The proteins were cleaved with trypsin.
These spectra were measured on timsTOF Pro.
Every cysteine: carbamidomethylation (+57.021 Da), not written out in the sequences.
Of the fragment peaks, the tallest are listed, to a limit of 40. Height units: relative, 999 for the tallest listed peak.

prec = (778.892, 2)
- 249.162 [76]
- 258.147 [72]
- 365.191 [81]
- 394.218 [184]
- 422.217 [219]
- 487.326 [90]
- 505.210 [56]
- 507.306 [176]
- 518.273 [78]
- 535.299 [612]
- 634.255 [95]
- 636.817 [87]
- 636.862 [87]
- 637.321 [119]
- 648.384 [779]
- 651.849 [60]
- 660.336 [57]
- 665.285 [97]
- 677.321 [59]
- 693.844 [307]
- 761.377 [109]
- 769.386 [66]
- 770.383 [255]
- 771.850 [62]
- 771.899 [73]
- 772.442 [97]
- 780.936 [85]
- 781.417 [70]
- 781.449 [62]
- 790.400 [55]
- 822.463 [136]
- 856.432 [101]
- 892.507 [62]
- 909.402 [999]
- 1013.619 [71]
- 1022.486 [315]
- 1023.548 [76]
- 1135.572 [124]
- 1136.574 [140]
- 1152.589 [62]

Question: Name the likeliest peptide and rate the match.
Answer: AVNHLIPFMEEEK (99%)

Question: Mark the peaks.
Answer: y5 at 665.285; y7 at 909.402; y8 at 1022.486; y9 at 1135.572; y10++ at 636.817; y11++ at 693.844; b4 at 422.217; b5 at 535.299; b6 at 648.384; b8 at 892.507; b9 at 1023.548; b10 at 1152.589; y2-H2O at 258.147; b5-NH3 at 518.273; a4 at 394.218; a5 at 507.306; precursor-NH3++ at 770.383; int(NHL) at 365.191; int(PFME) at 505.210; int(PFMEE) at 634.255; y10++ M+1 at 637.321; y9 M+1 at 1136.574

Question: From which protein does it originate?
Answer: methionine synthase (OXD698_LOCUS7866, A0A818PUB7, Adineta steineri), residues 751 to 763 (not unique: other genes encoding it, 6).

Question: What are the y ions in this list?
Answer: y5, y7, y8, y9, y10 and y11.

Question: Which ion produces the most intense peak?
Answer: m/z 909.402 = y7; the last 7 residues (PFMEEEK), charge 1+.

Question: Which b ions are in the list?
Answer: b4, b5, b6, b8, b9 and b10.